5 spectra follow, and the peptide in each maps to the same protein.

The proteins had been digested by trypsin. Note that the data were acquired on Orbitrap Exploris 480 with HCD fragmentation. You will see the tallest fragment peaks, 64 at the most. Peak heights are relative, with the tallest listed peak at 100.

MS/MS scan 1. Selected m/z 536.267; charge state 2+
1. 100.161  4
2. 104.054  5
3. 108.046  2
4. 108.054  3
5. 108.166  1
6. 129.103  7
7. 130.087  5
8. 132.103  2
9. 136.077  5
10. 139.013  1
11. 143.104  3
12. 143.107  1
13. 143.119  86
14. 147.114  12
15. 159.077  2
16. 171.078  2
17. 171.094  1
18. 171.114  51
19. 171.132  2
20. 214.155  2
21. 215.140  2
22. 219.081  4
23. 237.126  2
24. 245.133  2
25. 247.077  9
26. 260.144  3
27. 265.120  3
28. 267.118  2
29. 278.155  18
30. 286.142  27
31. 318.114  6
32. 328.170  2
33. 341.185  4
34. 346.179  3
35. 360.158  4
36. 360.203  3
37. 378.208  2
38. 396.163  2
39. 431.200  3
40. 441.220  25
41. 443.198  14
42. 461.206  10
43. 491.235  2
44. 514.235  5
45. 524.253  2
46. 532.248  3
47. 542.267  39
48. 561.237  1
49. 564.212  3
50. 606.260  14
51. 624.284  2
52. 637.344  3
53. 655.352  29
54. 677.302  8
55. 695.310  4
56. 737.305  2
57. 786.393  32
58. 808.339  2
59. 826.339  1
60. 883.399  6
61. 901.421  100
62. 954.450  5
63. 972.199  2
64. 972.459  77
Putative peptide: VADMLTYMK (99%)
Annotated peaks:
imm(M) 104.054
y1-H2O+ 129.103
y1-NH3+ 130.087
imm(Y) 136.077
a2+ 143.119
y1+ 147.114
b2+ 171.114
internal-LT 215.140
internal-DM-CO 219.081
internal-TY-CO 237.126
internal-ML 245.133
internal-DM 247.077
y2-H2O+ 260.144
internal-TY 265.120
y2+ 278.155
b3+ 286.142
internal-ADM 318.114
internal-MLT-H2O 328.170
internal-MLT 346.179
internal-DML 360.158
internal-LTY 378.208
internal-TYM 396.163
internal-ADML 431.200
y3+ 441.220
internal-DMLT 461.206
y4-H2O+ 524.253
y4+ 542.267
y5-H2O+ 637.344
y5+ 655.352
y6+ 786.393
y7+ 901.421
y8-H2O+ 954.450
y8+ 972.459

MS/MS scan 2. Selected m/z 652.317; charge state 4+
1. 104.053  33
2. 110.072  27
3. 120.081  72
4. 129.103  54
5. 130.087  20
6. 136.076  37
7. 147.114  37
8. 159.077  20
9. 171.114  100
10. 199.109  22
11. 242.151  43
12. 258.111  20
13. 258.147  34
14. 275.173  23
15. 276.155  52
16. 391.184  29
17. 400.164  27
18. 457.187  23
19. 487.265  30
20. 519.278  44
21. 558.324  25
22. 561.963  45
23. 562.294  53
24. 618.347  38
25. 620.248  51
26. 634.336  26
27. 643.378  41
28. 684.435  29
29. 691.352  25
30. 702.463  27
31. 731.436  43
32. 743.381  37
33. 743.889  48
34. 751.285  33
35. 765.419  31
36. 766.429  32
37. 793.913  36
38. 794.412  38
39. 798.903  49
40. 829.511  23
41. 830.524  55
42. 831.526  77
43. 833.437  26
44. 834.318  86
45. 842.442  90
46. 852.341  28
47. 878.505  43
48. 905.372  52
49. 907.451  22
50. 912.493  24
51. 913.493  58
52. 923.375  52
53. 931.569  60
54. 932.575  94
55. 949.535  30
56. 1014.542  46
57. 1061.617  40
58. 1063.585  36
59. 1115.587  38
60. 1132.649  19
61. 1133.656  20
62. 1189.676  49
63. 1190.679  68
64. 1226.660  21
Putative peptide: DFHGYMTAPTGTTYNAFLVKDEK (99%)
Annotated peaks:
imm(M) 104.053
imm(H) 110.072
imm(F) 120.081
y1-H2O+ 129.103
y1-NH3+ 130.087
imm(Y) 136.076
y1+ 147.114
internal-TG 159.077
internal-PT-CO 171.114
internal-PT 199.109
y2-H2O+ 258.147
y2+ 276.155
y3+ 391.184
b3+ 400.164
b4+ 457.187
y4+ 519.278
y15+++ 561.963
y15+++ 13C 562.294
y5+ 618.347
b5+ 620.248
y6+ 731.436
y13++ 743.381
y13++ 13C 743.889
b6+ 751.285
y14++ 793.913
y14++ 13C 794.412
y15-H2O++ 833.437
b7-H2O+ 834.318
y15++ 842.442
b7+ 852.341
y7+ 878.505
b8-H2O+ 905.372
b8+ 923.375
y8+ 949.535
y9+ 1063.585
y10+ 1226.660

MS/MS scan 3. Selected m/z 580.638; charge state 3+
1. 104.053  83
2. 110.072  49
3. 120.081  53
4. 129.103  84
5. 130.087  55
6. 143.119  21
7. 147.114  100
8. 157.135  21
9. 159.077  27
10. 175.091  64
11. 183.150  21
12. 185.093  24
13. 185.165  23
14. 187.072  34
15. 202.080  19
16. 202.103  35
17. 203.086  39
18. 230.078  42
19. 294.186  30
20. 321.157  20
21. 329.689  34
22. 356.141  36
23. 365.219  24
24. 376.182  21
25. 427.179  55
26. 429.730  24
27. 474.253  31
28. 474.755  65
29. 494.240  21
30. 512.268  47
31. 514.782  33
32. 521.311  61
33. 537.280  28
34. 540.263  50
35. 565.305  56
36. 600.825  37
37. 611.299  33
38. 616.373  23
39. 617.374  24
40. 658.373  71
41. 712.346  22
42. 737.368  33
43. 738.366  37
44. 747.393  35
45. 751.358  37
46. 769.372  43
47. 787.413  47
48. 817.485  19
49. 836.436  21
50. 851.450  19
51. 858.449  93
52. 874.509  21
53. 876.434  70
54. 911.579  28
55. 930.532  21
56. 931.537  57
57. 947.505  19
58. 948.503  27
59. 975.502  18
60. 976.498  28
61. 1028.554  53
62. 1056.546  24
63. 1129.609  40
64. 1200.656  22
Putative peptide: M(ox)AHAIATGLAEHGVAFK (99%)
Annotated peaks:
imm(M) 104.053
imm(H) 110.072
imm(F) 120.081
y1-H2O+ 129.103
y1-NH3+ 130.087
y1+ 147.114
internal-TG 159.077
y2+ 294.186
y6++ 329.689
b3+ 356.141
y3+ 365.219
b8-H2O++ 376.182
b4+ 427.179
y8++ 429.730
a5+ 512.268
y10++ 514.782
y5+ 521.311
b5+ 540.263
y11++ 565.305
y12++ 600.825
b6+ 611.299
y6+ 658.373
b7+ 712.346
b8-H2O+ 751.358
b8+ 769.372
y7+ 787.413
y8+ 858.449
y10+ 1028.554
y11+ 1129.609
y12+ 1200.656

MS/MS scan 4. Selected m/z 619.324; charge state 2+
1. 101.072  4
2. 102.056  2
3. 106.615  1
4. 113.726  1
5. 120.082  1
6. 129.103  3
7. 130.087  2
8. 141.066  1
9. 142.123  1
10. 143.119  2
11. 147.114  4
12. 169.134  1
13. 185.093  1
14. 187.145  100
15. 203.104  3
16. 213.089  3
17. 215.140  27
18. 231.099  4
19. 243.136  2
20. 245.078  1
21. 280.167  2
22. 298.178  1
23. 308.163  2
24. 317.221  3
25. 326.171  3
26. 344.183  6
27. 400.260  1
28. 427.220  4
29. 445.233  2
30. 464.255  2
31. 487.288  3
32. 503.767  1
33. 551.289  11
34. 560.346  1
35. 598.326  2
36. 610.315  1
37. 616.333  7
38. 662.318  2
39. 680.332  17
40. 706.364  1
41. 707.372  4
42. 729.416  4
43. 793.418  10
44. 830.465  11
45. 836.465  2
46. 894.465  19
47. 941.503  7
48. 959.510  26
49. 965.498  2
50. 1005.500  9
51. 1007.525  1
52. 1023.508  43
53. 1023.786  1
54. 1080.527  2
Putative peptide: TIETIESM(ox)GLK (99%)
Annotated peaks:
imm(E) 102.056
y1-H2O+ 129.103
y1-NH3+ 130.087
y1+ 147.114
a2+ 187.145
internal-ET-CO 203.104
internal-ET-H2O 213.089
b2+ 215.140
internal-ET 231.099
internal-IE 243.136
y3+ 317.221
b3-H2O+ 326.171
b3+ 344.183
y4-CH4SO+ 400.260
b4-H2O+ 427.220
b4+ 445.233
y4+ 464.255
y5-CH4SO+ 487.288
y5+ 551.289
prec-H2O++ 610.315
y6-CH4SO+ 616.333
y6-H2O+ 662.318
y6+ 680.332
y7-CH4SO+ 729.416
y7+ 793.418
y8-CH4SO+ 830.465
y8+ 894.465
y9-CH4SO+ 959.510
y9-H2O+ 1005.500
y9+ 1023.508

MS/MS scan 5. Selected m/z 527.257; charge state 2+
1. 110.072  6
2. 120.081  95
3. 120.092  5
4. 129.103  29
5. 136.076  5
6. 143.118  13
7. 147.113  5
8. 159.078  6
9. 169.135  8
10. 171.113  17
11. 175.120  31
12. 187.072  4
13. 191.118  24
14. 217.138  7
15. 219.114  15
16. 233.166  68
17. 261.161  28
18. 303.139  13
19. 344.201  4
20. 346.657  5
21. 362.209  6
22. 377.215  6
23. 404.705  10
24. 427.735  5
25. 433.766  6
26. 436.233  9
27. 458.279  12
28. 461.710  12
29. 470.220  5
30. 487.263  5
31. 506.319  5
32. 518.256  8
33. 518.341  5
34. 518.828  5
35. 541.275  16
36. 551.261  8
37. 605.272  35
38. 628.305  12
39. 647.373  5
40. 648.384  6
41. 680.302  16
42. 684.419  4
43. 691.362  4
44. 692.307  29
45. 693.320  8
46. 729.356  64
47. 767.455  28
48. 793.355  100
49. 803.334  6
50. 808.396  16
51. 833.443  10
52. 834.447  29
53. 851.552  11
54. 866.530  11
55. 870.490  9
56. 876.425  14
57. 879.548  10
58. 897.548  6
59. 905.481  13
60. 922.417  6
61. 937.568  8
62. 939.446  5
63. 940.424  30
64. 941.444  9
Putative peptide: IFTSPM(ox)GER (99%)
Annotated peaks:
imm(F) 120.081
internal-GE-CO 159.078
y1+ 175.120
internal-GE 187.072
a2+ 233.166
b2+ 261.161
y5++ 303.139
b3-H2O+ 344.201
y6++ 346.657
b3+ 362.209
y8-H2O++ 461.710
prec-H2O++ 518.256
y5-CH4SO+ 541.275
y5+ 605.272
y6-CH4SO+ 628.305
y6+ 692.307
y7-CH4SO+ 729.356
y7+ 793.355
y8-CH4SO+ 876.425
y8-H2O+ 922.417
y8+ 940.424

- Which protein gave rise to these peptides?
  MBL fold metallo-hydrolase (C3Y92_04040, A0A4P6HJ40, Solidesulfovibrio carbinolicus).

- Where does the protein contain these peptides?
  DFHGYMTAPTGTTYNAFLVKDEK (22-44), IFTSPMGER (100-108), TIETIESMGLK (208-218), MAHAIATGLAEHGVAFK (269-285), VADMLTYMK (322-330).

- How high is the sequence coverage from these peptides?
  Residues covered: 69; residues in the protein: 402; coverage: 17%.